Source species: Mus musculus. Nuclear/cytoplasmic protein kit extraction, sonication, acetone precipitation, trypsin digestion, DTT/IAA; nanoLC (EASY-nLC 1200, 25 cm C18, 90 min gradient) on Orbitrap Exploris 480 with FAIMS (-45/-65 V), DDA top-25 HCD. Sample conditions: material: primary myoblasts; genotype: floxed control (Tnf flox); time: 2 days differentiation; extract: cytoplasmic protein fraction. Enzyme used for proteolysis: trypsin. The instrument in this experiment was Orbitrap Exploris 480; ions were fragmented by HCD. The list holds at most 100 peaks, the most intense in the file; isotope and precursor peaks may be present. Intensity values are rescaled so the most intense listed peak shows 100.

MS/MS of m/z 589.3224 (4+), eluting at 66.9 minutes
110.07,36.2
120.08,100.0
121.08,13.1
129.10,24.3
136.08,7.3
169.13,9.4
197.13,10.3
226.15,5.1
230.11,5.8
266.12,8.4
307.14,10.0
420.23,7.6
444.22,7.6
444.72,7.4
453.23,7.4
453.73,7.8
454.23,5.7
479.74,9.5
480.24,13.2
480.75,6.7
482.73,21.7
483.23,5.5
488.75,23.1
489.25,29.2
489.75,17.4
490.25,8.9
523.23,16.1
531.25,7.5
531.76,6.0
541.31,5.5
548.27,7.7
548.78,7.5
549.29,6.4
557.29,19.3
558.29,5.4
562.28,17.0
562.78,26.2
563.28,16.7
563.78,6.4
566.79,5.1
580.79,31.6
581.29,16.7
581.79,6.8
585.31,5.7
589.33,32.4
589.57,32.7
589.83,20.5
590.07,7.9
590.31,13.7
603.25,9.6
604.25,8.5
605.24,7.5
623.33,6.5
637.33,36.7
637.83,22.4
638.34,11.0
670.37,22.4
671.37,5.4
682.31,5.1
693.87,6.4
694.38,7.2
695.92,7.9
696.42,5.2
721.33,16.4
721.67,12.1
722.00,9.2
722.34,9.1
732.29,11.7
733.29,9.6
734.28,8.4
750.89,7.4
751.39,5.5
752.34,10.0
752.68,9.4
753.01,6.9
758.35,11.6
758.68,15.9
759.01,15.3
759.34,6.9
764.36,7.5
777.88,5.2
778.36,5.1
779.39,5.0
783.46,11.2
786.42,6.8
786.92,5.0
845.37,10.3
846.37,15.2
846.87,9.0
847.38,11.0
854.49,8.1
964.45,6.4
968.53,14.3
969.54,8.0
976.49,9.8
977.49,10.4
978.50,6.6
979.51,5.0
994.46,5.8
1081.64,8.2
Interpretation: HQQEPTKDPVILNALLHIC[Carbamidomethyl]K (99%)
Monoisotopic mass: 2353.2576 Da
Mass error: +1.2 ppm
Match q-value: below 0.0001
Species: Mus musculus
Observed mass: 2353.260 Da
Fragment assignments:
y2+	307.14
y3+	420.23
y4+	557.29
y5+	670.37
y6+	783.46
y7+	854.49
y8+	968.53
y9++	541.31
y12++	695.92
b2+	266.12
b4+	523.23
b6+	721.33
b8+	964.45
b8++	482.73
b9++	531.25
b10++	580.79
b11++	637.33
b12++	693.87
b13++	750.89
b14++	786.42
y1-H2O+	129.10
b5-NH3+	603.25
H immonium	110.07
b8++ 13C	483.23
y4+ 13C	558.29
b10++ 13C	581.29
b10++ 13C2	581.79
b11++ 13C	637.83
b11++ 13C2	638.34
y5+ 13C	671.37
b12++ 13C	694.38
b14++ 13C	786.92
y8+ 13C	969.54